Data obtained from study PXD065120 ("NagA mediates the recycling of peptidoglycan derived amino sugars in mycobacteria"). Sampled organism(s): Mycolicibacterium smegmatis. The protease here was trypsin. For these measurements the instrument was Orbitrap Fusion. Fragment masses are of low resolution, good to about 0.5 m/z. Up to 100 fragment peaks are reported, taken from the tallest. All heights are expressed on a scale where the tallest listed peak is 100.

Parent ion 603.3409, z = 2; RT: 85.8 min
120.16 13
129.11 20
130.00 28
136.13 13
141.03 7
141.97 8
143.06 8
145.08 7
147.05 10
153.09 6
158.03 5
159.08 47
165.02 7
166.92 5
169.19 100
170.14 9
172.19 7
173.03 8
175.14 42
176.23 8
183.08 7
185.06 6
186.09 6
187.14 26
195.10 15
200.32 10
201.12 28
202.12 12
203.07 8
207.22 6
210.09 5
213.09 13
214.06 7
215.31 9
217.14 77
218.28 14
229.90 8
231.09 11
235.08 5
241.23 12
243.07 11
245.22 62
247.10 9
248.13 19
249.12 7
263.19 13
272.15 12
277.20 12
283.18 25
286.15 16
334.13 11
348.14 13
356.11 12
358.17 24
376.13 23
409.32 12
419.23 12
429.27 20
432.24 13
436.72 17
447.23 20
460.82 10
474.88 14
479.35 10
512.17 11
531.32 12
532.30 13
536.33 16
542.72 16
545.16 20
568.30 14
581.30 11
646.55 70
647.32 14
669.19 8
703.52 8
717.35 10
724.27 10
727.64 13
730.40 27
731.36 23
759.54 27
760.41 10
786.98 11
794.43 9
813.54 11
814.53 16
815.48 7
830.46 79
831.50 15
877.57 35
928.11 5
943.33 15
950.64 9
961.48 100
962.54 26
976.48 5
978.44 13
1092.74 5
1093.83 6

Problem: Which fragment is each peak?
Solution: 158.03 -> y1-NH3; 175.14 -> y1; 217.14 -> a2; 245.22 -> b2; 348.14 -> a3; 358.17 -> b3-H2O or y3-NH3; 376.13 -> b3; 419.23 -> a4; 429.27 -> b4-H2O; 447.23 -> b4; 545.16 -> y5; 646.55 -> y6; 759.54 -> y7; 760.41 -> y7 isotope; 813.54 -> b8-H2O or y8-NH3; 830.46 -> y8; 961.48 -> y9; 962.54 -> y9 isotope; 1092.74 -> y10

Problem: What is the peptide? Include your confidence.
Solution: LMMALTGLSIR
Estimated probability: 0.99